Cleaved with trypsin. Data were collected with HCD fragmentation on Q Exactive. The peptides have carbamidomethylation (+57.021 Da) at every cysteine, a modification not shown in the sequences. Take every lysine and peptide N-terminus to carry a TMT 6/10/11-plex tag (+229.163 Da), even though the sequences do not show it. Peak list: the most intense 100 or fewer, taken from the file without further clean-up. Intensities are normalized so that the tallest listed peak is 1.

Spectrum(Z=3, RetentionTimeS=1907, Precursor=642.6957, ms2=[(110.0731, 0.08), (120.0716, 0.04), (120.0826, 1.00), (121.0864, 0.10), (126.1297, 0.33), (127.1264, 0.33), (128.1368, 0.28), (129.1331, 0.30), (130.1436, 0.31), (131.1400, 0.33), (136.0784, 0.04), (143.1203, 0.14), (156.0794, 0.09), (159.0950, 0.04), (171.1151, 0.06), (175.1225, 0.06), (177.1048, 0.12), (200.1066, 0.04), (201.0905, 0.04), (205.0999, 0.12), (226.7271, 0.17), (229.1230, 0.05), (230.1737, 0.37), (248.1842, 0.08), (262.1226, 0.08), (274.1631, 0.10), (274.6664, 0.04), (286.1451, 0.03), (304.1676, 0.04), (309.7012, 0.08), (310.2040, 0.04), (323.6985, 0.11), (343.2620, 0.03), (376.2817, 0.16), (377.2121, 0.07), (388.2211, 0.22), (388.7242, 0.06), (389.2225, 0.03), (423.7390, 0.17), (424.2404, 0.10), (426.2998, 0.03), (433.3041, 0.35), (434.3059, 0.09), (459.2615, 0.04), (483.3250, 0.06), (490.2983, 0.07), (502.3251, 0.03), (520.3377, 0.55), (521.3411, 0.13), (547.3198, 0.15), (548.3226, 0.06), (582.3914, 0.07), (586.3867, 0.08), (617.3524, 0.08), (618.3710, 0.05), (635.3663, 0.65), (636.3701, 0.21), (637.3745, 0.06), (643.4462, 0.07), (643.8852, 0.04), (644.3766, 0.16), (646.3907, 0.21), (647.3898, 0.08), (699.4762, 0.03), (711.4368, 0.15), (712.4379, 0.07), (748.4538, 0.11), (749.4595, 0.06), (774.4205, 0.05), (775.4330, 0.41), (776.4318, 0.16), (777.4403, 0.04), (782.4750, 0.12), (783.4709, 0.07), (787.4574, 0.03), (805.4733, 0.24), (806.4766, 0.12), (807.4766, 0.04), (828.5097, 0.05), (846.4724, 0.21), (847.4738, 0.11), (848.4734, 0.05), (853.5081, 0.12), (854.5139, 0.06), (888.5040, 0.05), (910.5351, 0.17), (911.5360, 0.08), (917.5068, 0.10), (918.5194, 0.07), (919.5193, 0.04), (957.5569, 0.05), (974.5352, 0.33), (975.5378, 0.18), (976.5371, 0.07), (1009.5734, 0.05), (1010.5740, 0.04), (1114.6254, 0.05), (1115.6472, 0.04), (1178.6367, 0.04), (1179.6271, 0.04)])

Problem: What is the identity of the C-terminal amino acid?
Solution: Lysine, symbol K.

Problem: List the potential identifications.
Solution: M(+15.99)IGVEAAGFGLDSGK
Match confidence: 0.99
Not ruled out: nothing close

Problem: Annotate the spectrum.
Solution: immonium F 120.0826 | y4 635.3663 | y3 520.3377 | b5 775.4330 | whole tag 230.1737 | y2 433.3041 | reporter 131.1400 | reporter 126.1297 | b8 974.5352 | reporter 127.1264 | reporter 130.1436 | reporter 129.1331 | reporter 128.1368 | y6 805.4733 | b6 846.4724 | b4 646.3907 | y4 13C 636.3701 | b8 13C 975.5378 | b8-CH4SO 910.5351 | b5 13C 776.4318 | y1 376.2817 | b5-CH4SO 711.4368 | b3 547.3198 | int(IG-CO) 143.1203 | y3 13C 521.3411 | b7-CH4SO 853.5081 | b6-CH4SO 782.4750 | int(GF) 205.0999 | int(GF-CO) 177.1048 | y6 13C 806.4766 | b6 13C 847.4738 | y5 748.4538 | immonium F 13C 121.0864 | b7 917.5068 | y2 13C 434.3059 | b8-CH4SO 13C 911.5360 | y4-H2O 617.3524 | b4 13C 647.3898 | int(GFG) 262.1226 | b7 13C 918.5194 | b1 377.2121 | b4-CH4SO 582.3914 | b5-CH4SO 13C 712.4379 | b2 490.2983 | b6-CH4SO 13C 783.4709 | b8 13C2 976.5371 | int(IG) 171.1151 | b3 13C 548.3226 | y5 13C 749.4595 | b3-CH4SO 483.3250 | b7-CH4SO 13C 854.5139 | y4 13C2 637.3745 | b10-CH4SO 1114.6254 | b6 13C2 848.4734 | y8 1009.5734 | int(VE) 229.1230 | b10-CH4SO 13C 1115.6472 | b7 13C2 919.5193 | int(EA) 201.0905 | b5 13C2 777.4403 | b10 13C 1179.6271 | int(AAG) 200.1066 | y8 13C 1010.5740 | b10 1178.6367 | y6 13C2 807.4766 | int(GVE) 286.1451 | y6-H2O 787.4574 | y3-H2O 502.3251 | b2-CH4SO 426.2998

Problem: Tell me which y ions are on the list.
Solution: y1, y2, y3, y4, y5, y6 and y8.

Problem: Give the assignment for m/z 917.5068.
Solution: The signal at m/z 917.5068 is annotated b7: the first 7 residues (MIGVEAA), charge 1+.

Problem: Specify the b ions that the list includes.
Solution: b1, b2, b3, b4, b5, b6, b7, b8 and b10.

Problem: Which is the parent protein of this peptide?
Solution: Tryptophan synthase beta chain 1, chloroplastic (TSB1, P14671), residues 330 to 344; it is shared, with other genes numbering 7.